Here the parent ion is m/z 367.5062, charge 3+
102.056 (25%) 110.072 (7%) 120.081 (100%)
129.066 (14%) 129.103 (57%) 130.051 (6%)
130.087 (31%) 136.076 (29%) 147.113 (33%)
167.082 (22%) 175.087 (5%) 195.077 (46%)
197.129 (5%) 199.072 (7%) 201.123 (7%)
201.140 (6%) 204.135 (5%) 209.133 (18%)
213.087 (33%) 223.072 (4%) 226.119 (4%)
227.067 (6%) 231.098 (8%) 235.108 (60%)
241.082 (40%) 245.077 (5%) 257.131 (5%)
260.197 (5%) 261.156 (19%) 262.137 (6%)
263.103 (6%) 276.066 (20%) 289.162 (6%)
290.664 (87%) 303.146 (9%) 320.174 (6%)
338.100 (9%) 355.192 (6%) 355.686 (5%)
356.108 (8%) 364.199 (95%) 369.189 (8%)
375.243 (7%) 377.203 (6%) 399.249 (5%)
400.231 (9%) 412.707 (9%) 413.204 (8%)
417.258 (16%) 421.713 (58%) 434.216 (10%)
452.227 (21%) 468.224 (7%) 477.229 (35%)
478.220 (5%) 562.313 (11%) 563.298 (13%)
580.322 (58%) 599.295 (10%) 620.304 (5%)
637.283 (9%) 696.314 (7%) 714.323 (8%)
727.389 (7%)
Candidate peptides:
#1 EEDFYRGGK (0.99)
Mods: none
Elemental formula: C48H69N13O17
Theoretical neutral mass: 1099.4934 Da
Precursor mass error: +3.0 ppm
Backbone bonds with an ion: 7 of 8
Protein's organism: Homo sapiens
Residues the ladder does not order: none
Marked peaks:
mz,ion
120.08,immonium F
364.20,y6^2
290.66,y5^2
235.11,int. DF-CO
421.71,y7^2
580.32,y5
129.10,y1-H2O
241.08,b2-H2O
477.23,y8-H2O^2
147.11,y1
130.09,y1-NH3
136.08,immonium Y
102.06,a1
261.16,y3
209.13,y4^2
417.26,y4
563.30,y5-NH3
434.22,int. YRGG
400.23,y4-NH3
412.71,y7-H2O^2
231.10,a2
356.11,b3-H2O
413.20,y7-NH3^2
727.39,y6
320.17,int. YR
227.07,int. ED-H2O
263.10,int. DF
355.69,y6-NH3^2
399.25,y4-H2O
245.08,int. ED
204.14,y2

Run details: The sample comes from Homo sapiens. The enzyme used for digestion was trypsin. Method used for fragmentation: HCD.